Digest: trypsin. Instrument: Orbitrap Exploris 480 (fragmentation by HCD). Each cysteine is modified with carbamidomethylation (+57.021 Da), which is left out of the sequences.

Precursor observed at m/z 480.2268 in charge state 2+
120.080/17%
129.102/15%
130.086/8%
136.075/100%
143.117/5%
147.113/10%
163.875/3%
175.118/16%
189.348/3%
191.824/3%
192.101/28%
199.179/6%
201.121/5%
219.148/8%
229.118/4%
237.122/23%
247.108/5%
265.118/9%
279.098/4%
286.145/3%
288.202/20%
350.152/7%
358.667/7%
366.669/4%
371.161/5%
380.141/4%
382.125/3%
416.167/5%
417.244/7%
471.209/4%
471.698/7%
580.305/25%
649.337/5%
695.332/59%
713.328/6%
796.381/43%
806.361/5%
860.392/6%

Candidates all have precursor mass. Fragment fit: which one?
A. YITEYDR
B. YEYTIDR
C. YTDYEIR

Choice C, YTDYEIR. The number of matched b and y ions is 2 for A, 2 for B and 8 for C.

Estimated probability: 99%
Fragment matches: y(1) 175.118 | y(2) 288.202 | y(3) 417.244 | y(4) 580.305 | y(5) 695.332 | y(6) 796.381 | b(2) 265.118 | b(3) 380.141 | b(2)-18 247.108 | a(2) 237.122 | DY internal 279.098 | immonium Y 136.075